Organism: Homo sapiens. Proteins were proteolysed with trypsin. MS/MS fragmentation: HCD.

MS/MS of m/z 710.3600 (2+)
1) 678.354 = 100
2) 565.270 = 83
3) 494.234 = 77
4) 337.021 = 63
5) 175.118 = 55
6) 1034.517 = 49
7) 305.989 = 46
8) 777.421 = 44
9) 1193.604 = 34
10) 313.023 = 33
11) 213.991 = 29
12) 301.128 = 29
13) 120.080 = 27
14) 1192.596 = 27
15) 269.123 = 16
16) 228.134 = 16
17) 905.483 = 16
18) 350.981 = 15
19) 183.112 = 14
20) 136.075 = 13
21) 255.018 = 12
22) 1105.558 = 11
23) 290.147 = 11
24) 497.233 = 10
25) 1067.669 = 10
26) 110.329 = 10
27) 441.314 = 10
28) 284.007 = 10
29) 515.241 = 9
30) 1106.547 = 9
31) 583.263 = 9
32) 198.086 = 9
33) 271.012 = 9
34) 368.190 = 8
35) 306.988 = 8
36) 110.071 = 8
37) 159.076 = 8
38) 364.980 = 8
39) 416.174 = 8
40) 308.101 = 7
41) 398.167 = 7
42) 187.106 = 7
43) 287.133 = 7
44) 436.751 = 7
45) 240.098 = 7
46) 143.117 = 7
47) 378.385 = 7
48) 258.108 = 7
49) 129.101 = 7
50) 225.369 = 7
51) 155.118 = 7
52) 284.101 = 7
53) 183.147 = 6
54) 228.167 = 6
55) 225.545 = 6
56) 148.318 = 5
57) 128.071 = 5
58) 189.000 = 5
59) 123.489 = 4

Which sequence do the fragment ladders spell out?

Converting the precursor at m/z 710.3600 (2+) to neutral mass gives 1418.705 Da.

Reading the y ions from the C-terminus, with water plus a proton (19.018) as the start:
y1 175.118: +156.100 = R
y2 290.147: +115.029 = tentatively D
y4 494.234: +204.087 = tentatively F + G, order unknown
y5 565.270: +71.036 = A
y6 678.354: +113.084 = L/I
y7 777.421: +99.067 = V
y8 905.483: +128.062 = Q
y9 1034.517: +129.034 = E
y10 1105.558: +71.041 = A
y11 1192.596: +87.038 = S
Delta mass, final y ion to intact peptide (MH+): 227.12 = tentatively L/I + N, or Q + V, order unknown

b fragments, read from the N-terminus, starting with one proton (1.007):
b? 228.134: +227.127 = tentatively A + R, or L/I + N, or Q + V, order unknown
b? 515.241: +287.107 = tentatively T + W, order unknown

What the steps support is <gap 227.127>SAEQVLA<gap 204.087><gap 115.029>R; they leave the rest open. Read L as L or I.

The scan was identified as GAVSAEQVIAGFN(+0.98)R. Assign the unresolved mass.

227.127: GAV, 227.127 by calculation
204.087: GF, 204.090 by calculation
115.029: N(+0.98), 115.027 by calculation
Whole peptide: calculated 1418.715 Da, measured 1418.705.

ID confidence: almost certain, 99%
What each peak is:
mz,ion
120.08,Imm-F
159.08,int SA
175.12,y1
187.11,int VS
228.13,b3
240.10,int EQ-H2O
258.11,int EQ
290.15,y2
368.19,b5-H2O
416.17,int SAEQ
494.23,y4
497.23,b6-H2O
515.24,b6
565.27,y5
678.35,y6
777.42,y7
905.48,y8
1034.52,y9
1105.56,y10
1192.60,y11
1193.60,y11 13C